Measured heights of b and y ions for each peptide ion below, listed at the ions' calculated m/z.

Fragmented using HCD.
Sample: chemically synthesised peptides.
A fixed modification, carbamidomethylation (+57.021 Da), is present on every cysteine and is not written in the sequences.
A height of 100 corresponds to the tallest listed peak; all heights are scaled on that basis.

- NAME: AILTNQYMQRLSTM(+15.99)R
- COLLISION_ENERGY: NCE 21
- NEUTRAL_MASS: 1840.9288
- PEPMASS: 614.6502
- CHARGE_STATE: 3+
x=185.128 y=21 = b2
x=298.213 y=8 = b3
x=390.213 y=1 = y6++
x=399.260 y=4 = b4
x=454.243 y=2 = y7++
x=519.763 y=4 = y8++
x=601.294 y=10 = y9++
x=665.324 y=7 = y10++
x=722.345 y=28 = y11++
x=772.869 y=62 = y12++
x=829.411 y=100 = y13++

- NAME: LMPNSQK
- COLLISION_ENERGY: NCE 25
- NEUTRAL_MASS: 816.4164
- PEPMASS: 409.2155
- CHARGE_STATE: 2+
x=147.113 y=2 = y1
x=245.132 y=11 = b2
x=275.171 y=1 = y2
x=287.153 y=34 = y5++
x=352.673 y=2 = y6++
x=362.203 y=5 = y3
x=476.246 y=3 = y4
x=573.299 y=100 = y5
x=704.340 y=5 = y6

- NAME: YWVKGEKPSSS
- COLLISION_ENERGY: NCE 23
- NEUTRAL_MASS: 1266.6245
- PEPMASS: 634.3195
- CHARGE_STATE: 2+
x=193.082 y=1 = y2
x=280.114 y=2 = y3
x=350.150 y=100 = b2
x=377.167 y=34 = y4
x=410.214 y=4 = y8++
x=449.218 y=36 = b3
x=459.748 y=33 = y9++
x=494.766 y=2 = b8++
x=505.262 y=14 = y5
x=538.282 y=6 = b9++
x=552.788 y=22 = y10++
x=577.313 y=5 = b4
x=581.798 y=13 = b10++
x=691.326 y=75 = y7
x=763.377 y=9 = b6
x=819.421 y=64 = y8
x=891.472 y=21 = b7
x=918.489 y=58 = y9